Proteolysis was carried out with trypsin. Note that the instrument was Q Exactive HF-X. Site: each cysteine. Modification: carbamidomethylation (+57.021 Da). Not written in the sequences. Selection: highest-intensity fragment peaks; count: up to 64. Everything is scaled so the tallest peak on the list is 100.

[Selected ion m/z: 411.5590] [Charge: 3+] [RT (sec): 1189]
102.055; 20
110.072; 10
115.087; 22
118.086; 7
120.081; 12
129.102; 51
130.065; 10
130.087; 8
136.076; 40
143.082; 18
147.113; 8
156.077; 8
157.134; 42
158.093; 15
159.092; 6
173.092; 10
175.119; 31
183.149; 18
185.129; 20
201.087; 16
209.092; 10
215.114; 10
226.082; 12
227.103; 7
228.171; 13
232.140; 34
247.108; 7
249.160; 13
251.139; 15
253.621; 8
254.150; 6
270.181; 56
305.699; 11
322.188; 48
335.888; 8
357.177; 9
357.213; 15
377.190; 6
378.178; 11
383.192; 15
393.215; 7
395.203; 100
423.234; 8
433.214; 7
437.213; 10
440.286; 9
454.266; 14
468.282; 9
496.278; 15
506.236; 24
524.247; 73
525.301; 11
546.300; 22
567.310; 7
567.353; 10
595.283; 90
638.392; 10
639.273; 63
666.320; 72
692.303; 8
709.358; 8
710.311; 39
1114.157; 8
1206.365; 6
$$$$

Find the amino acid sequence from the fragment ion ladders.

The uncharged mass of the precursor at m/z 411.5590 (3+) is 1231.655 Da.

Beginning at water plus a proton (19.018), read the y ions from the C-terminus:
y1 175.119: +156.101 = R
y2 232.140: +57.021 = G
y3 395.203: +163.063 = Y
y4 524.247: +129.044 = E
y5 595.283: +71.036 = A
y6 666.320: +71.037 = A
Delta (MH+ - last y): 566.34 = residues left unassigned

With a proton (1.007) as the starting point, the b ladder from the N-terminus reads:
b2 228.171: +227.164 = a gap that could be K + V
b3 357.213: +129.042 = E
b4 454.266: +97.053 = P
b5 567.353: +113.087 = L/I
b6 638.392: +71.039 = A

Sequence with mass gaps: [227.164 Da]EPLAAEYGR. L is written for L/I.

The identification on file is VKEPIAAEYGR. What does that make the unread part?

The gap of 227.164 is VK, calculated 227.163.
Its calculated mass is 1231.656 Da, and the precursor gives 1231.655.

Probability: 0.99
Marked peaks: 395.203 [y3+]; 595.283 [y5+]; 524.247 [y4+]; 666.320 [y6+]; 157.134 [internal IA-CO]; 136.076 [immonium Y]; 232.140 [y2+]; 175.119 [y1+]; 506.236 [y4-H2O+]; 115.087 [internal AA-CO]; 185.129 [internal IA]; 102.055 [immonium E]; 143.082 [internal AA]; 201.087 [internal AE]; 158.093 [y1-NH3+]; 357.213 [b3+]; 454.266 [b4+]; 228.171 [b2+]; 378.178 [y3-NH3+]; 638.392 [b6+]; 215.114 [y2-NH3+]; 173.092 [internal AE-CO]; 567.353 [b5+]; 209.092 [internal EP-H2O]; 468.282 [internal KEPI]; 253.621 [y4-H2O++]; 227.103 [internal EP]; 377.190 [y3-H2O+]